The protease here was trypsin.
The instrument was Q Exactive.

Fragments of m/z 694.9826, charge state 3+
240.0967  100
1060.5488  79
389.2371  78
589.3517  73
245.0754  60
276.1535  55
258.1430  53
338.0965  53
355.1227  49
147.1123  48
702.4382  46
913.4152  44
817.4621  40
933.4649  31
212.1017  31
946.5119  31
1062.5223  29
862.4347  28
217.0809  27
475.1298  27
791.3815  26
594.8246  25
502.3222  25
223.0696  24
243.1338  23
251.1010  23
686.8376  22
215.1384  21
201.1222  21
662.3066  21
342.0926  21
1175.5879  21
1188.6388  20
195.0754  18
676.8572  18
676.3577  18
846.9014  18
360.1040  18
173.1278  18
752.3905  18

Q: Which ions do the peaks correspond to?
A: 147.11 -> y1 +K | 276.15 -> y2 +E | 389.24 -> y3 +L | 502.32 -> y4 +I | 589.35 -> y5 +S | 702.44 -> y6 +L | 817.46 -> y7 +D | 946.51 -> y8 +E | 1060.55 -> y9 +N | 1188.64 -> y10 +K | 594.82 -> y10 2+ | 676.36 -> y11 2+ +Y | 791.38 -> y13 2+ +DD | 913.42 -> y15 2+ +DE | 258.14 -> y2-H2O | 846.90 -> y14-H2O 2+ | 240.10 -> b2-H2O | 355.12 -> b3-H2O | 173.13 -> int(LS-CO) | 201.12 -> int(LS) | 215.14 -> int(LE-CO) | 217.08 -> int(DE-CO) | 243.13 -> int(LE) | 245.08 -> int(DE) | 342.09 -> int(DED-H2O) | 360.10 -> int(DED) | 475.13 -> int(DEDD) | 676.86 -> y11 2+ M+1

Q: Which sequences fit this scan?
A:
* EQDEDDYKNEDLSILEK | almost certain, 99%

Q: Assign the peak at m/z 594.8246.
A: m/z 594.8246 is labelled y10 2+, which refers to the last 10 residues (KNEDLSILEK), charge 2+.

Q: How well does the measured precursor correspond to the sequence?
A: The theoretical value, m/z 694.9832, yields a relative error of -0.8 ppm.

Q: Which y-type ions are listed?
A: y1, y2, y3, y4, y5, y6, y7, y8, y9, y10, y11, y13 and y15.